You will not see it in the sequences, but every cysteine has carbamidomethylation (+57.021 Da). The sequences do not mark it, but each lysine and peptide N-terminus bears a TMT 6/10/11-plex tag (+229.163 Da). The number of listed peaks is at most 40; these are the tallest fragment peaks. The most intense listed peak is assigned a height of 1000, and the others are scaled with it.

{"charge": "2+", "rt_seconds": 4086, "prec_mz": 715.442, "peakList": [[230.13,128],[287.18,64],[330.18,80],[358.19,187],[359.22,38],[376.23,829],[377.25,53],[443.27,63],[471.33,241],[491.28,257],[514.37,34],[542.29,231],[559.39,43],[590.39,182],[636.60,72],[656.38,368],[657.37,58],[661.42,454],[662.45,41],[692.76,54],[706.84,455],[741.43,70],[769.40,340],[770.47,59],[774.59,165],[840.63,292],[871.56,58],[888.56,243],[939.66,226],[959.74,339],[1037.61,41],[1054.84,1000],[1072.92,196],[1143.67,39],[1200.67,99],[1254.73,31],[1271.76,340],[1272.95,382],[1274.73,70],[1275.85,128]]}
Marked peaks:
| m/z | ion |
|---|---|
| 1054.84 | b9 |
| 376.23 | y1 |
| 706.84 | precursor-18^2 |
| 661.42 | y4 |
| 656.38 | b5 |
| 769.40 | b6 |
| 959.74 | y7 |
| 840.63 | b7 |
| 491.28 | y2 |
| 888.56 | y6 |
| 471.33 | b3 |
| 542.29 | b4 |
| 939.66 | b8 |
| 1072.92 | y8 |
| 358.19 | b2 |
| 590.39 | y3 |
| 774.59 | y5 |
| 330.18 | a2 |
| 741.43 | a6 |
| 287.18 | b1 |
| 443.27 | a3 |
| 770.47 | b6 isotope |
| 871.56 | y6-17 |
| 657.37 | b5 isotope |
| 377.25 | y1 isotope |
| 1037.61 | b9-17 |
| 662.45 | y4 isotope |
| 1143.67 | y9 |
| 514.37 | a4 |
Top candidate: GALANIAVDK (prob. 0.99)
Monoisotopic mass: 1428.8706 Da
Bonds covered: 9 of 9
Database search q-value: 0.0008
Species: Homo sapiens
Measured neutral mass: 1428.869 Da

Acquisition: Species sampled: Homo sapiens. Sample conditions: material: bronchoalveolar lavage fluid supernatant; mixed groups: active TB pretreatment and end of treatment in one TMT set; extract: albumin and IgG depleted, C18 StageTip fractionated peptides; fraction: fraction 6. For digestion, trypsin was used. Tandem mass spectra were obtained on Orbitrap Fusion Lumos by means of CID fragmentation. Fragment masses are of low resolution, good to about 0.5 m/z.